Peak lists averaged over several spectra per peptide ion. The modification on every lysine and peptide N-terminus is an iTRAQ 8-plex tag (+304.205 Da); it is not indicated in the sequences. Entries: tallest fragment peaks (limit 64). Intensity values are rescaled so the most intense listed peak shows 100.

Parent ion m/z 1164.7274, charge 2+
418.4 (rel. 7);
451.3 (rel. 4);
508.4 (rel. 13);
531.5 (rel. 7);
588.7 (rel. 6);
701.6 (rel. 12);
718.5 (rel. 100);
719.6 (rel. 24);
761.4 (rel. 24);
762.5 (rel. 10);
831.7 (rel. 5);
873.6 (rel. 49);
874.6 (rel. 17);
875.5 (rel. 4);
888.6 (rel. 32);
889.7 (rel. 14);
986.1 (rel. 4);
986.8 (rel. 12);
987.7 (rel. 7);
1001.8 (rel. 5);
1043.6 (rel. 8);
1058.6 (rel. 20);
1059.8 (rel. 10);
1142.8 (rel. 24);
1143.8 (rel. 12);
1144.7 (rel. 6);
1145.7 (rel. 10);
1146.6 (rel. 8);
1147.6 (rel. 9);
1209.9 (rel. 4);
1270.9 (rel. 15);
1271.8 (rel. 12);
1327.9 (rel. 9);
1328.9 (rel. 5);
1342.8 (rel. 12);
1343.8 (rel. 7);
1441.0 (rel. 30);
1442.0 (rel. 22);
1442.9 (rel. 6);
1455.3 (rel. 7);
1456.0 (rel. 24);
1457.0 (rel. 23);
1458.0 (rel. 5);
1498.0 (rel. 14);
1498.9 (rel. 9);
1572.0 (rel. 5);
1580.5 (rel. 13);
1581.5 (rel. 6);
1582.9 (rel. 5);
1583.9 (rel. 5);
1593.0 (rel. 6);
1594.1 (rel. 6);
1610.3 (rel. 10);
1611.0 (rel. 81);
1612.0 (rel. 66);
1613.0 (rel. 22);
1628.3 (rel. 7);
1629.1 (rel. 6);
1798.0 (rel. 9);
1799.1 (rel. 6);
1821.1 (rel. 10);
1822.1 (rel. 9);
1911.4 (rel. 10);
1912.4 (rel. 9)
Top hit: ILGLGDLGVQGIGIPIGK (99%)
Mods: only the fixed ones | Protein match: NAD-dependent malic enzyme 2, mitochondrial (NAD-ME2, Q8L7K9) | Species: Arabidopsis thaliana
Fragment assignments: {"y1": 451.3, "y2": 508.4, "y4": 718.5, "y5": 831.7, "y6": 888.6, "y7": 1001.8, "y8": 1058.6, "y11": 1342.8, "y12": 1456.0, "y16": 1798.0, "y17": 1911.4, "b1": 418.4, "b2": 531.5, "b4": 701.6, "b6": 873.6, "b7": 986.8, "b8": 1043.6, "b9": 1142.8, "b10": 1270.9, "b11": 1327.9, "b12": 1441.0, "b13": 1498.0, "b14": 1611.0, "b16": 1821.1, "b14-H2O": 1593.0, "y4 isotope": 719.6, "b6 isotope": 874.6, "y6 isotope": 889.7, "b7 isotope": 987.7, "y8 isotope": 1059.8, "b9 isotope": 1143.8, "b10 isotope": 1271.8, "b11 isotope": 1328.9, "y11 isotope": 1343.8, "b12 isotope": 1442.0, "y12 isotope": 1457.0, "b13 isotope": 1498.9, "b14 isotope": 1612.0, "y16 isotope": 1799.1, "b16 isotope": 1822.1, "y17 isotope": 1912.4}

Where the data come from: Taxonomy: Arabidopsis thaliana. The technique used to fragment the peptides was CID. The fragment scans are low resolution (about ±0.5 m/z).